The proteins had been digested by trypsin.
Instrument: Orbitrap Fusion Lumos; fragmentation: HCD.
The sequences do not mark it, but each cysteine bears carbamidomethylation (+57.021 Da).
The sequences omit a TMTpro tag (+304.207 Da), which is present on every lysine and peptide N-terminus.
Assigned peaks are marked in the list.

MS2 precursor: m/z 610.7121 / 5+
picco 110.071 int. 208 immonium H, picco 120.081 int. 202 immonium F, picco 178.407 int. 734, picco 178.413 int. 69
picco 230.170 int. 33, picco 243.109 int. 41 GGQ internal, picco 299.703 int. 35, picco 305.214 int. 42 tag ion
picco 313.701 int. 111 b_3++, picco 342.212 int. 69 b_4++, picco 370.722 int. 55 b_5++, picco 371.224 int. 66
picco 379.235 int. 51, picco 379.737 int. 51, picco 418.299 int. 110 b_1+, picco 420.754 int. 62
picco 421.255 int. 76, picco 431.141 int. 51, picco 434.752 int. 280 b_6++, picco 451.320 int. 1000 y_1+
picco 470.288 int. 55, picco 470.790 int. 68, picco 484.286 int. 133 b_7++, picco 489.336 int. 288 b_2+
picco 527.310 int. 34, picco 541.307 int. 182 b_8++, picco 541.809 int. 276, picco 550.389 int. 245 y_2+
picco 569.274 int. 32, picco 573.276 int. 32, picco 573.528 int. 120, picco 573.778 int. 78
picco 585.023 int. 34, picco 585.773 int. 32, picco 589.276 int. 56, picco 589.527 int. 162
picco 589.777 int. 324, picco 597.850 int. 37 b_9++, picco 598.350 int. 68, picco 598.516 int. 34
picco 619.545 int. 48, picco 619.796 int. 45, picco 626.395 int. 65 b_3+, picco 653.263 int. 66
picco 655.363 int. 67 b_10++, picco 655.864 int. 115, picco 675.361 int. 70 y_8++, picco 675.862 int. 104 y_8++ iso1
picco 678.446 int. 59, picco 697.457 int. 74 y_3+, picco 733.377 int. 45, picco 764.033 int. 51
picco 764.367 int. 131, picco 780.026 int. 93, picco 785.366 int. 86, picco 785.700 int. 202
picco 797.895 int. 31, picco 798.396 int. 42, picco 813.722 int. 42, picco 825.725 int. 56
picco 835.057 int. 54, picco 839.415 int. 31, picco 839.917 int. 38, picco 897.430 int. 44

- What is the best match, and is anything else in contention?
  LAHGGQVNLDM(+15.99)EDHRDEDFVK
P(correct): 0.99